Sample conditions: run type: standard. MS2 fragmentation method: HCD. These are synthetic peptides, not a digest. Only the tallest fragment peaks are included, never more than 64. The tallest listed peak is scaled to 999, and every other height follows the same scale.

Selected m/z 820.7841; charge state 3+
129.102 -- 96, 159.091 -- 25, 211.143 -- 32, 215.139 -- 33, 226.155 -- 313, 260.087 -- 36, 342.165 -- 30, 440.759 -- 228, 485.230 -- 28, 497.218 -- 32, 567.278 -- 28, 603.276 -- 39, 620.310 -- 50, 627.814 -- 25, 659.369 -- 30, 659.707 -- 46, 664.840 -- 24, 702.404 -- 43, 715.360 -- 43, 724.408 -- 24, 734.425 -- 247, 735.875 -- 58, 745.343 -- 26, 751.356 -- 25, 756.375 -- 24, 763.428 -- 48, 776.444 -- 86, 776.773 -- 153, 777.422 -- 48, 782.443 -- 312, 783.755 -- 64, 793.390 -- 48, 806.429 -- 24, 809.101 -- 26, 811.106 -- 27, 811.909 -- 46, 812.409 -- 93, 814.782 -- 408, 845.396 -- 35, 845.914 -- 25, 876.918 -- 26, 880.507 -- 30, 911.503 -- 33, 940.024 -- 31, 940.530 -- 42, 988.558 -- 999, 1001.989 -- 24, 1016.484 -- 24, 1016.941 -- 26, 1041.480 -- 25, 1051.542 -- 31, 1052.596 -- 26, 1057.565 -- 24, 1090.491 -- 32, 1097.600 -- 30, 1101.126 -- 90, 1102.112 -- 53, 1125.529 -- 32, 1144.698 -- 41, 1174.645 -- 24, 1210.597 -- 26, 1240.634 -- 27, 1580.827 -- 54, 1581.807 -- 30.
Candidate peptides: {"DGSPKPGFLASVIPVDRRPGAPNL": "90%"}
Molecular formula: C110H178N32O32
Theoretical neutral mass: 2459.3285 Da
Precursor mass error: +0.8 ppm
Backbone bonds with an ion: 10 of 23
Peak annotations: 724.408 y7, 880.507 y8, 440.759 y8^2, 702.404 y13^2, 911.503 y17^2, 940.024 y18^2, 988.558 y19^2, 1052.596 y20^2, 1101.126 y21^2, 734.425 y21^3, 763.428 y22^3, 782.443 y23^3, 260.087 b3, 485.230 b5, 1580.827 b16, 1174.645 y11-17, 814.782 precursor-18^3, 211.143 internal IP, 226.155 internal PK, 940.530 y18^2+i